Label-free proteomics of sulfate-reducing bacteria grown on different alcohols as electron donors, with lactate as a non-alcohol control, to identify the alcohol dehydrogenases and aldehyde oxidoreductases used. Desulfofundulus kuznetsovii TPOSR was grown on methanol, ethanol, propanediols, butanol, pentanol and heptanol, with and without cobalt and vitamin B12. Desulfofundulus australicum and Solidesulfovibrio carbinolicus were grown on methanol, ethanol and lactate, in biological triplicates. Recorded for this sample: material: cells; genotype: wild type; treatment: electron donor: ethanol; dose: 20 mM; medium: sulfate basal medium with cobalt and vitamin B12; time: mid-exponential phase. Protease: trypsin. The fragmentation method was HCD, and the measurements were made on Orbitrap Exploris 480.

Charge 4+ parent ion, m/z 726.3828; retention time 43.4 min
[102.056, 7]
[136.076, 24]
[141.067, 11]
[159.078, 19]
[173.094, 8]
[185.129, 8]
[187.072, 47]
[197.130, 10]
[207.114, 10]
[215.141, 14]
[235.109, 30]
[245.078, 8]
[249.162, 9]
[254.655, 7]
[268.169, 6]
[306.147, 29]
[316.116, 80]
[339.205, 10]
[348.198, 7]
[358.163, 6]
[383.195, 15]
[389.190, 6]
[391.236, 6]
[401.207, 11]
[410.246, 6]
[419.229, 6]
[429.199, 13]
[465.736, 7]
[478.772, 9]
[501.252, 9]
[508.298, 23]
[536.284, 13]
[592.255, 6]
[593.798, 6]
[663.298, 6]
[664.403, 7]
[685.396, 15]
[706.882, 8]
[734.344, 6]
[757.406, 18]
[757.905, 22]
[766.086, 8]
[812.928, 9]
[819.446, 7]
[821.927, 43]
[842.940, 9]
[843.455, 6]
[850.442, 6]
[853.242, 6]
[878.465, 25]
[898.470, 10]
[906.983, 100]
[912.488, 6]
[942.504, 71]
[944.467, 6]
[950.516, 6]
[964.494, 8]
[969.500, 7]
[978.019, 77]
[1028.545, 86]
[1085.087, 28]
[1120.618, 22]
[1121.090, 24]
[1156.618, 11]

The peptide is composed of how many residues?
It has 27 residues.

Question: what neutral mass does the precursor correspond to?
M = (m/z − 1.00728) × 4 = 2901.502 Da.

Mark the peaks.
685.396 is y6 | 478.772 is y8 2+ +RD | 536.284 is y9 2+ +D | 593.798 is y10 2+ +D | 706.882 is y12 2+ +LL | 757.406 is y13 2+ +T | 821.927 is y14 2+ +E | 878.465 is y15 2+ +I | 906.983 is y16 2+ +G | 942.504 is y17 2+ +A | 978.019 is y18 2+ +A | 1028.545 is y19 2+ +T | 1085.087 is y20 2+ +L | 187.072 is b2 +AD | 316.116 is b3 +E | 429.199 is b4 +I | 663.298 is b6 +YA | 734.344 is b7 +A | 812.928 is y14-H2O 2+ | 898.470 is y16-NH3 2+ | 969.500 is y18-NH3 2+ | 159.078 is a2 | 401.207 is a4 | 173.094 is internal TA | 185.129 is internal AL | 197.130 is internal LT-H2O | 207.114 is internal YA-CO | 215.141 is internal LT | 235.109 is internal YA | 245.078 is internal DE | 306.147 is internal YAA | 358.163 is internal DEI | 419.229 is internal IYAA | 102.056 is immonium E | 136.076 is immonium Y | 757.905 is y13 2+ iso1

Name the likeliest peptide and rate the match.
ADEIYAALTAAGIETLLDDRDERPGVK, 99%

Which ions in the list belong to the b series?
b2, b3, b4, b6 and b7.

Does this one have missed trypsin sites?
1: after R20.

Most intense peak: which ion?
What appears at m/z 906.983 is y16 2+, namely the last 16 residues (GIETLLDDRDERPGVK), charge 2+.

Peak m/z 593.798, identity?
At m/z 593.798: y10 2+, corresponding to the last 10 residues (DDRDERPGVK), charge 2+.